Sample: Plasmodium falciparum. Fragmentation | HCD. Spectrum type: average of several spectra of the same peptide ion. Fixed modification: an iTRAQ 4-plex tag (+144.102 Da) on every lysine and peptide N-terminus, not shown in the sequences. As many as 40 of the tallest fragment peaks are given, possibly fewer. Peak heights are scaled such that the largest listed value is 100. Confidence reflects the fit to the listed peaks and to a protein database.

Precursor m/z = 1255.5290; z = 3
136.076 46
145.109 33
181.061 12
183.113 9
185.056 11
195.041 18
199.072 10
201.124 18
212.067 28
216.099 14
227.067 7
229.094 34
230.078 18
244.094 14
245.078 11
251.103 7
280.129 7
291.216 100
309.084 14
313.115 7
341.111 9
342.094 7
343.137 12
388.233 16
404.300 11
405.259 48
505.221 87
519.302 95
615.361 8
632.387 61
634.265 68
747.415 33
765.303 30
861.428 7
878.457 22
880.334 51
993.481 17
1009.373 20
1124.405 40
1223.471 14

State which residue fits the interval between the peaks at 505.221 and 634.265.
The gap equals 129.044 and corresponds to glutamate (E), which has a residue mass of 129.043.

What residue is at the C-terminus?
Lysine, written K.

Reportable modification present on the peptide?
No, none to report.

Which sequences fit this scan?
MNDEMDEDVNNNIYDLEDNENTDMDINNK [firm]

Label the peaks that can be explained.
136.076: imm. Y | 145.109: whole tag | 216.099: internal NT | 227.067: internal DE-18 | 229.094: internal NN | 230.078: internal ND | 244.094: internal NE | 245.078: internal DE | 291.216: y1 | 343.137: internal NNN | 388.233: y2-17 | 405.259: y2 | 505.221: b3 | 519.302: y3 | 615.361: y4-17 | 632.387: y4 | 634.265: b4 | 747.415: y5 | 765.303: b5 | 861.428: y6-17 | 878.457: y6 | 880.334: b6 | 993.481: y7 | 1009.373: b7 | 1124.405: b8 | 1223.471: b9

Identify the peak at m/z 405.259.
Peak m/z 405.259 -> y2: the last 2 residues (NK), charge 1+.

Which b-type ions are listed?
b3, b4, b5, b6, b7, b8 and b9.